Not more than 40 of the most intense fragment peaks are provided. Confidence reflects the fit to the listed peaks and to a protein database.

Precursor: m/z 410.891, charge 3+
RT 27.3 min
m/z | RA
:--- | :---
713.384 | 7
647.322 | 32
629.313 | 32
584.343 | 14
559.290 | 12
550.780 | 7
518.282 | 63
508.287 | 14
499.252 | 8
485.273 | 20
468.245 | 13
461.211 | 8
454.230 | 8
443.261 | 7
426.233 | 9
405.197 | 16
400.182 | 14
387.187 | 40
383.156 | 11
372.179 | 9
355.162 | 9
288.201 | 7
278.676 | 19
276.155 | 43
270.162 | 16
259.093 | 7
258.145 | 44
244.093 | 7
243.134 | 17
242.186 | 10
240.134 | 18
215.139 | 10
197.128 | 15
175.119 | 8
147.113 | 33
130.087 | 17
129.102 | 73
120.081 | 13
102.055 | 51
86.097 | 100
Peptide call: IKENVELEEK - 99%
Chemical formula: C53H91N13O20
Theoretical neutral mass: 1229.6503 Da
Matched intensity: 79%
Bonds covered: 8 of 9
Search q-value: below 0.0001
Organism: Amycolatopsis mediterranei
Fragment annotation: 86.097 imm L/I, 129.102 y1-H2O, 518.282 y4, 102.055 imm E, 258.145 y2-H2O, 276.155 y2, 387.187 y3-H2O, 147.113 y1, 629.313 y5-H2O, 647.322 y5, 485.273 b4, 243.134 int EL, 130.087 y1-NH3, 405.197 y3, 584.343 b5, 468.245 b4-NH3, 559.290 y9++, 215.139 int EL-CO, 242.186 b2, 372.179 int ELE, 244.093 int EN, 713.384 b6, 259.093 int EE, 550.780 y9-NH3++

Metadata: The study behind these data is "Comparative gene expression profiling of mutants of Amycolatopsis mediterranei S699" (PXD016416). Derived from Amycolatopsis mediterranei S699. Cells lysed in SDS/DTT buffer with heat-freeze cycles and bead beating, acetone/TCA precipitation, trypsin digestion (in-solution or in-gel), nanoLC C18 reversed-phase with data-dependent MS/MS on an Orbitrap. Experimental condition: material: cells. Digestion was done with trypsin. Acquisition instrument: Q Exactive.